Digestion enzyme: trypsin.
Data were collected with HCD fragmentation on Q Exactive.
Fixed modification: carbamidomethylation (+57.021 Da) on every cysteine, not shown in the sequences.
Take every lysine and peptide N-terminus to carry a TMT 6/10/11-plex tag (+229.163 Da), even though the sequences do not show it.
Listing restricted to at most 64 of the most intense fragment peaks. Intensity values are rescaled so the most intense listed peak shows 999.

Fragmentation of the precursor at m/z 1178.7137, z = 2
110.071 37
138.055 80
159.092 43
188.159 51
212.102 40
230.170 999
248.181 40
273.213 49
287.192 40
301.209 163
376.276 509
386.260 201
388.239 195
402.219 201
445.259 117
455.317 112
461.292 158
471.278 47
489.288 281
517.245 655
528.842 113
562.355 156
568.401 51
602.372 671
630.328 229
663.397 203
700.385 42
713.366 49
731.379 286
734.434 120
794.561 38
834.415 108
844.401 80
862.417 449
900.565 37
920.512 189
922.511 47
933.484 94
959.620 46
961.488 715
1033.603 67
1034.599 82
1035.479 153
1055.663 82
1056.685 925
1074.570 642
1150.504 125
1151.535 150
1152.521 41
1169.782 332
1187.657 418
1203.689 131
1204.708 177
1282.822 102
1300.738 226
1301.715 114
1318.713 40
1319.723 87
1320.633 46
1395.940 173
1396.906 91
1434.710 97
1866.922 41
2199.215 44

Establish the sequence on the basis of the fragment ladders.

For the precursor at m/z 1178.7137 in charge state 2+, the neutral mass is 2355.413 Da.

y ions in order from the C-terminus, measured from water plus a proton (19.018):
y1 376.276: +357.258 = K(+229.16)
y3 602.372: +226.096 = possibly E + P
y5 1056.685: +454.313 = possibly K(+229.16) + P
y ion 1395.940: +339.255 = unidentified residues
From the final y ion to the full peptide (MH+): 960.48 = unidentified residues

Stepping through the b ions from the N-terminus, beginning from a proton (1.007):
b1 287.192: +286.185 = G with the terminal +229.16
b2 402.219: +115.027 = D
b3 517.245: +115.026 = D
b4 630.328: +113.083 = L/I
b5 731.379: +101.051 = T
b6 862.417: +131.038 = M
b7 961.488: +99.071 = V
b8 1074.570: +113.082 = L/I
b9 1187.657: +113.087 = L/I
b10 1300.738: +113.081 = L/I

The steps fix GDDLTMVLLL<454.313><226.096>K, where a mass stands for residues that they leave open. Each L may be isoleucine.

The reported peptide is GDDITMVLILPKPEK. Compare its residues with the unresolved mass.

PK[TMT6plex] accounts for the 454.313 gap (calc. 454.311).
PE accounts for the 226.096 gap (calc. 226.095).
Its calculated mass is 2355.406 Da, and the precursor gives 2355.413.

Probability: 99%
Matched peaks: tag ion = 230.170, b1 = 287.192, y1 = 376.276, b2 = 402.219, int PK = 455.317, b3 = 517.245, int LPK = 568.401, y3 = 602.372, b4 = 630.328, b5-H2O = 713.366, b5 = 731.379, b6-H2O = 844.401, b6 = 862.417, b7 = 961.488, y5 = 1056.685, b8 = 1074.570, b9 = 1187.657, b10 = 1300.738, y8 = 1395.940